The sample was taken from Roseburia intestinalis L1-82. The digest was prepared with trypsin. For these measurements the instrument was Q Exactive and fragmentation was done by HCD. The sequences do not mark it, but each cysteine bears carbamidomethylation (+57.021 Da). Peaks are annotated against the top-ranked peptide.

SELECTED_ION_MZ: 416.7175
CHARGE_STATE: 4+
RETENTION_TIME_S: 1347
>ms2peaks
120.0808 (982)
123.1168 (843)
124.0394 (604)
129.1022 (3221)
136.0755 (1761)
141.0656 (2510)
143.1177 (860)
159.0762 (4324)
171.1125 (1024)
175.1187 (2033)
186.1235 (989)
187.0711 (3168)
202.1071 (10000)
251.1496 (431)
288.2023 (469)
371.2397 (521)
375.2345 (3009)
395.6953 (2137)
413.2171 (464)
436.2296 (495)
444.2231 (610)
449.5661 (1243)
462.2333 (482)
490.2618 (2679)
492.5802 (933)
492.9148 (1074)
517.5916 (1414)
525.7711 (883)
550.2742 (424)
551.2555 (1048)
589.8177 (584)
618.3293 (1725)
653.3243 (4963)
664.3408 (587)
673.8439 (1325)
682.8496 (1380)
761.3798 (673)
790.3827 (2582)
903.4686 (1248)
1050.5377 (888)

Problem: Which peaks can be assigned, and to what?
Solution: {"175.12": "y1", "288.20": "y2", "375.23": "y3", "490.26": "y4", "653.32": "y5", "790.38": "y6", "395.70": "y6++", "903.47": "y7", "1050.54": "y8", "525.77": "y8++", "589.82": "y9++", "618.33": "y10++", "682.85": "y11++", "517.59": "y13+++", "171.11": "b2", "761.38": "b7", "673.84": "y11-H2O++", "143.12": "a2", "159.08": "int GE-CO", "186.12": "int GK", "187.07": "int GE", "251.15": "int LH", "462.23": "int EGKF", "120.08": "Imm-F", "136.08": "Imm-Y"}

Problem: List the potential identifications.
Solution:
* LGEEGKFLHYDSIR	0.99

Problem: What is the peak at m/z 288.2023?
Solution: The identity of the m/z 288.2023 peak is y2: the last 2 residues (IR), charge 1+.

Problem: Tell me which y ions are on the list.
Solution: y1, y2, y3, y4, y5, y6, y7, y8, y9, y10, y11 and y13.